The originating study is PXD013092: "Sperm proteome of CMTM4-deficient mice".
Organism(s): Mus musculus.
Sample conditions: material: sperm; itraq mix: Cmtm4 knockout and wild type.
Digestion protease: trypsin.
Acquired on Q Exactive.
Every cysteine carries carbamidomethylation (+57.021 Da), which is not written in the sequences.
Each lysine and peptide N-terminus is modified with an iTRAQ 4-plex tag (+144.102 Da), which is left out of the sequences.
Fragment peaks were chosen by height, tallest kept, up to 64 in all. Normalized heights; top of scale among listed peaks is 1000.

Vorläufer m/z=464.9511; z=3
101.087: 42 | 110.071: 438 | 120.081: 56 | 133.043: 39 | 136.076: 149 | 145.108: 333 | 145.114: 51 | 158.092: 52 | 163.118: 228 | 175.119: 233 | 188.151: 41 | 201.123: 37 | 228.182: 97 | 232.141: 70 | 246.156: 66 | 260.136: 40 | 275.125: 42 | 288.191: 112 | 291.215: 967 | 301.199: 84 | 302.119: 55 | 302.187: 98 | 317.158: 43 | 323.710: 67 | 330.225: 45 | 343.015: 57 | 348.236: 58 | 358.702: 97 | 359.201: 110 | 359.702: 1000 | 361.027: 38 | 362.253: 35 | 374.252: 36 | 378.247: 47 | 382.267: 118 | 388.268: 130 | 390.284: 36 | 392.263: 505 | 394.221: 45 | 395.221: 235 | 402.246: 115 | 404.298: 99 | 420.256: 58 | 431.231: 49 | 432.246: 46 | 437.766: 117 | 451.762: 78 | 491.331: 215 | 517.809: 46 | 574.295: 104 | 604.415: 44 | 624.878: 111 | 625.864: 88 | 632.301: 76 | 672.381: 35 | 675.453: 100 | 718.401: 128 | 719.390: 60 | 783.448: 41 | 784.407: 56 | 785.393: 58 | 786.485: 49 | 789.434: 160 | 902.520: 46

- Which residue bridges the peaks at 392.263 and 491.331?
  Measured gap 99.068 versus residue mass 99.068: a match to valine (V).

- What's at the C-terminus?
  Lysine (K)

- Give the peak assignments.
  - 145.108: intact tag
- 201.123: VT internal
- 291.215: y1
- 302.187: b3++
- 359.702: b4++
- 374.252: y2-H2O
- 392.263: y2
- 395.221: b5++
- 402.246: KE internal
- 451.762: b6++
- 491.331: y3
- 604.415: y4
- 675.453: y5
- 718.401: b4
- 789.434: b5
- 902.520: b6

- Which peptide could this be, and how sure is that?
  GKEDALVTK [near certain]